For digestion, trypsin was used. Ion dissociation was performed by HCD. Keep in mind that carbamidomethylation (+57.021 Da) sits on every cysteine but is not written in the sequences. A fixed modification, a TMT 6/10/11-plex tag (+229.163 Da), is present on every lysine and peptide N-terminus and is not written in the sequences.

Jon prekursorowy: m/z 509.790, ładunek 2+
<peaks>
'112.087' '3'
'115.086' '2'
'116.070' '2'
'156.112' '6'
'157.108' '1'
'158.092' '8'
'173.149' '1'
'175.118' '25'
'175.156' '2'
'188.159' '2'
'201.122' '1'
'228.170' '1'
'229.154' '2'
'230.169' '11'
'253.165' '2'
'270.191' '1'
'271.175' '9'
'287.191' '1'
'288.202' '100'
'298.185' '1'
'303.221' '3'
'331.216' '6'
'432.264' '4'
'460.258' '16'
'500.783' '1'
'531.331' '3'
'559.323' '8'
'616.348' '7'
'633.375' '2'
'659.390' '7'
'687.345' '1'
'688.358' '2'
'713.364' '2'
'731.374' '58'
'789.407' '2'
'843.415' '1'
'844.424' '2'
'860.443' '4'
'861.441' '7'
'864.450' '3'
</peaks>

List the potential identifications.
TEVGDLR - confident, 99%

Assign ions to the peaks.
{"175.118": "y1", "288.202": "y2", "688.358": "y6", "331.216": "b1", "460.258": "b2", "559.323": "b3", "616.348": "b4", "731.374": "b5", "157.108": "y1-H2O", "158.092": "y1-NH3", "270.191": "y2-H2O", "271.175": "y2-NH3", "713.364": "b5-H2O", "303.221": "a1", "432.264": "a2", "531.331": "a3", "500.783": "prec-H2O²⁺", "112.087": "immonium R-NH3", "230.169": "whole tag"}

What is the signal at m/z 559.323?
At m/z 559.323 the ion is b3, which denotes the first 3 residues (TEV), charge 1+.

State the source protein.
Uncharacterized protein (CHLRE_09g407750v5, A8J7T8), residues 52 to 58.